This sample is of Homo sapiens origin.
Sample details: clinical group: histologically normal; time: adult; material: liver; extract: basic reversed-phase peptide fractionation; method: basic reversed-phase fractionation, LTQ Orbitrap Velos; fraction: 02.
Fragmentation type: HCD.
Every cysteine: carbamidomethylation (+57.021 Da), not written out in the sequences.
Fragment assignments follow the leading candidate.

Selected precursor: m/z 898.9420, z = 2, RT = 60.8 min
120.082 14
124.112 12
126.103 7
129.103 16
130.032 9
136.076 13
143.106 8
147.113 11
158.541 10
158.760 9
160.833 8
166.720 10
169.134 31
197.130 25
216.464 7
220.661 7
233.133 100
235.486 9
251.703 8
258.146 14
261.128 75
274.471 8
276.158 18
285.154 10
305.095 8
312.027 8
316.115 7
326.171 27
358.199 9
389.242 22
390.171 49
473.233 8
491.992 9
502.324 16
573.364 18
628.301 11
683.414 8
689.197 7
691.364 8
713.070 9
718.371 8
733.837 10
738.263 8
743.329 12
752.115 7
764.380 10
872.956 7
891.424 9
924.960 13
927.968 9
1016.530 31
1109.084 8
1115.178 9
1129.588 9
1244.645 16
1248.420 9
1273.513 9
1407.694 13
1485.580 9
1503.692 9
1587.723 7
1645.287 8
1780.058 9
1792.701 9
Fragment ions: y(1) +K = 147.113, y(2) +E = 276.158, y(3) +L = 389.242, y(4) +L = 502.324, y(5) +A = 573.364, y(9) = 1016.530, y(11) +DI = 1244.645, y(12) +Y = 1407.694, b(2) +M[Oxidation]L = 261.128, b(3) +E = 390.171, y(1)-H2O = 129.103, y(2)-H2O = 258.146, y(6)-H2O = 683.414, b(2)-CH4SO = 197.130, b(3)-CH4SO = 326.171, b(13)-H2O = 1503.692, a(2) = 233.133, int(DEA) = 316.115, imm(Y) = 136.076
Hits:
#1 M[Oxidation]LEYDIDEAQALLEK | almost certain
Monoisotopic mass: 1795.8550 Da | Precursor error: +8.0 ppm | Intensity explained: 53% | Taxon: Homo sapiens